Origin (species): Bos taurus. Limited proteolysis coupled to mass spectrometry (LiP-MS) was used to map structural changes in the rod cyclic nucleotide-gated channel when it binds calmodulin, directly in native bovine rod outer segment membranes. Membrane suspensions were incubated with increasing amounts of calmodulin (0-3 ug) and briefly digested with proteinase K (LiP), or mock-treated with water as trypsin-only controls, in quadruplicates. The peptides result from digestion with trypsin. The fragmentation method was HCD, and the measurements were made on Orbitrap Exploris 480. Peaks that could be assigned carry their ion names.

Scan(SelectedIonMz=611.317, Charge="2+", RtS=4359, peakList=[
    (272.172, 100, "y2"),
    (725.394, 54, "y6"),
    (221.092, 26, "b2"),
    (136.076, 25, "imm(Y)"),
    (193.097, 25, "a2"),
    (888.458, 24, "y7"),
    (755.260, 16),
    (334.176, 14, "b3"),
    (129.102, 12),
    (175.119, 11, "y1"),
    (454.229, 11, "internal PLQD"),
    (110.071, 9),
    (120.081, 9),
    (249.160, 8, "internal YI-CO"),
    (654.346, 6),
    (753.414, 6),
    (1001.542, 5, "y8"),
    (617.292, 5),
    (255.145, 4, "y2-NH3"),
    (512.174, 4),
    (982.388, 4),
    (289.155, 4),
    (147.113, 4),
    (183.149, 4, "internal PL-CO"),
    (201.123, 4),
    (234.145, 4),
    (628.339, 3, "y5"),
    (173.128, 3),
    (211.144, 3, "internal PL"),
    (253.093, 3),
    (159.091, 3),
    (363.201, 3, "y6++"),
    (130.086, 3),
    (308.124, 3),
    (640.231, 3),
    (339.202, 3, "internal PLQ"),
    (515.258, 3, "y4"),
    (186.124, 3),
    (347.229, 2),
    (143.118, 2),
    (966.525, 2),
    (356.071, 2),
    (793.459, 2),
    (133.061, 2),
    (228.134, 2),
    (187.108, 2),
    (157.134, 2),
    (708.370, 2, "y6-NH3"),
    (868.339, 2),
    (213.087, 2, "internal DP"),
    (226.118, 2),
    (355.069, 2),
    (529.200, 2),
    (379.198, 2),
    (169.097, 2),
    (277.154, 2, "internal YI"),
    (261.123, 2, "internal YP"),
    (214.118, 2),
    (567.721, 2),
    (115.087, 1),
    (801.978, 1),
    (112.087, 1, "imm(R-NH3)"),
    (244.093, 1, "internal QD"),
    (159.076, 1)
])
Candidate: GYIYPLQDPR
Certainty: secure, 99%
Mods: none
Elemental formula: C57H84N14O16
Explained intensity: 70%
Bonds covered: 7 of 9
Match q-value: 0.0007
Source protein: Regulator of G-protein signaling 9 (RGS9, O46469)
Residues: 81-90
Specificity: one end was not made by the enzyme
Residues the ladder does not order: G1-Y2, Q7-D8